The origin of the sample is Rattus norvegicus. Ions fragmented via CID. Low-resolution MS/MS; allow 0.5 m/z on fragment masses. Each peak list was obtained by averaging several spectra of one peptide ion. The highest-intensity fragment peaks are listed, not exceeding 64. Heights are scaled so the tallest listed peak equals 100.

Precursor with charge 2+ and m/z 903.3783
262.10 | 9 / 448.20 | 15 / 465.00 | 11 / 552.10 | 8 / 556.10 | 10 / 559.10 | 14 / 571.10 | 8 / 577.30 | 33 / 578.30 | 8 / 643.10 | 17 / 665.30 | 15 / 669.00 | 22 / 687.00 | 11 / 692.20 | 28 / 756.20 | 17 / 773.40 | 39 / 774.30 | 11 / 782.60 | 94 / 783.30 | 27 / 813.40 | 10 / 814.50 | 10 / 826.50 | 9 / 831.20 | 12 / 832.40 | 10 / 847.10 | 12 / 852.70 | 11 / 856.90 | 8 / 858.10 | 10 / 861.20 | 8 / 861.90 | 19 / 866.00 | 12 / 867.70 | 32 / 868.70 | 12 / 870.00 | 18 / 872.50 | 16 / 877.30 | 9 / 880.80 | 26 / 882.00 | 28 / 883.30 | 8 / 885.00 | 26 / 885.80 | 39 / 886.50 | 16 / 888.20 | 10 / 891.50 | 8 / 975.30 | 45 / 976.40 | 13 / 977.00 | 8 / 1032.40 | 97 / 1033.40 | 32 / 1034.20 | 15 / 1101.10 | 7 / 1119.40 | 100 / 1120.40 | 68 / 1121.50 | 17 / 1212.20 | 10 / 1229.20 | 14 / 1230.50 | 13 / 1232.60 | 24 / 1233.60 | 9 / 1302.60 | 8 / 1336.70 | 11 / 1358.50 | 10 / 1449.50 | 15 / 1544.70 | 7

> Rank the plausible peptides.
LEGGGC[+57.0215]LSGGPEDEGEDK, 99%

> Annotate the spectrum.
ion	m/z
y2	262.10
y4	448.20
b6-18	556.10
y5	577.30
y5 13C	578.30
y6	692.20
b8-18	756.20
y16-18^2+	773.40
y16^2+	782.60
b9-18	813.40
b9	831.20
y17^2+	847.10
b10	888.20
y9	975.30
y9 13C	976.40
y10	1032.40
y10 13C	1033.40
y11	1119.40
y11 13C	1120.40
y12	1232.60
y12 13C	1233.60
b14	1358.50
y14	1449.50
b16	1544.70

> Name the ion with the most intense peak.
m/z 1119.40 is identified as y11, representing the last 11 residues (SGGPEDEGEDK), charge 1+.

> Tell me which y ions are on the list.
y2, y4, y5, y6, y9, y10, y11, y12, y14, y16 and y17.